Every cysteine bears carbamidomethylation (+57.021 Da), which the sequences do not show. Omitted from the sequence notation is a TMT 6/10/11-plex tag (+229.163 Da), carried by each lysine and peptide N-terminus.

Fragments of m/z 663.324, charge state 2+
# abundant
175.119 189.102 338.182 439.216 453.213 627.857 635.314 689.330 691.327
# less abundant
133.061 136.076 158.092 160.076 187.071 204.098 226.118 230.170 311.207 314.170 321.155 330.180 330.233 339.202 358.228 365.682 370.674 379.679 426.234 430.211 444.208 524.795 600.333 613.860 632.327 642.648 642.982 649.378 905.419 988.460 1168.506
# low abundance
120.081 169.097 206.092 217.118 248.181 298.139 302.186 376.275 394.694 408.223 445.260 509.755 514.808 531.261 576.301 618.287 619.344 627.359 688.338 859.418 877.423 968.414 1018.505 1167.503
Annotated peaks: 175.119: y1, 338.182: y2, 635.314: y5, 968.414: y8, 358.228: b1, 445.260: b2, 576.301: b3, 691.327: b4, 859.418: b6, 988.460: b7, 158.092: y1-NH3, 321.155: y2-NH3, 618.287: y5-NH3, 330.233: a1, 169.097: int(PA), 298.139: int(PAE), 136.076: imm(Y), 230.170: whole tag
Top candidate: QSMDPAEYR, confident
Mods: only the fixed ones | Chemical formula: C53[13C]4H89N14[15N]O19S | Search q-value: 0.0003 | Precursor neutral mass: 1324.633 Da | Stretches of unproven order: P5-A6

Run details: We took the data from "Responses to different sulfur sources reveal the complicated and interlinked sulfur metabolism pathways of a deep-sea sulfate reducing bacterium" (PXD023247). Organism of origin: Oceanidesulfovibrio marinus. Sample conditions: run type: fraction series; strain: CS1; material: cells. The digest was prepared with trypsin. These are HCD spectra acquired on Q Exactive Plus.